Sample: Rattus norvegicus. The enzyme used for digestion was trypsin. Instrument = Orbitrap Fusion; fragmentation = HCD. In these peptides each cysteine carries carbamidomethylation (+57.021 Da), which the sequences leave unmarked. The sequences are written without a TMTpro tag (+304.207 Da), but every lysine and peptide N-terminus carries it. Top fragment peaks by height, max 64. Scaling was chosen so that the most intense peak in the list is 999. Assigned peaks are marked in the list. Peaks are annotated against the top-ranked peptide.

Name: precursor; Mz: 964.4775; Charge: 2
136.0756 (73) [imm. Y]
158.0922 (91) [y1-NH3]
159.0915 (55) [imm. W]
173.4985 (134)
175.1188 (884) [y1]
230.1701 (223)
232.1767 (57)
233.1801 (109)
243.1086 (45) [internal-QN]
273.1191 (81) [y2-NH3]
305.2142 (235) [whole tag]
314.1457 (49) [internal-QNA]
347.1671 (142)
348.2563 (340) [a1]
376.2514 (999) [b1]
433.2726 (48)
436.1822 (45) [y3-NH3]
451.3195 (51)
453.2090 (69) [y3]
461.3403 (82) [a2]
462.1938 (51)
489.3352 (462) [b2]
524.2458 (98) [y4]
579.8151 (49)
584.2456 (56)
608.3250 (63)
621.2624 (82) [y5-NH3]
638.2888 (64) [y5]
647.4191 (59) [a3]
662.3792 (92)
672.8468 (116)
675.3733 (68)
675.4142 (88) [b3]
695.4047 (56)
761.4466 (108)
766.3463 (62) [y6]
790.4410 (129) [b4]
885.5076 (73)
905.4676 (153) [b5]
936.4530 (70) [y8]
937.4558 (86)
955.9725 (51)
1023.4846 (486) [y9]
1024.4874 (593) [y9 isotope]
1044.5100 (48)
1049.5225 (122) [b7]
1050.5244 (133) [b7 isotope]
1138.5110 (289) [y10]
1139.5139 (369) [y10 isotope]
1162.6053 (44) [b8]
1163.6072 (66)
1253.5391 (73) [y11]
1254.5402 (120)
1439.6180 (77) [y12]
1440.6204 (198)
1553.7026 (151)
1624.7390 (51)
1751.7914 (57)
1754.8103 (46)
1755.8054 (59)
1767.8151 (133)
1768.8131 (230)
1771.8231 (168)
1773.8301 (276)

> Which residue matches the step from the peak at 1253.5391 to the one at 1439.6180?
Spacing 186.0789 -> tryptophan (W), residue mass 186.0793.

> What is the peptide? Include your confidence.
ALWDDSGIQNAYDR [0.99]

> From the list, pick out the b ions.
b1, b2, b3, b4, b5, b7 and b8.

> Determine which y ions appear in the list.
y1, y3, y4, y5, y6, y8, y9, y10, y11 and y12.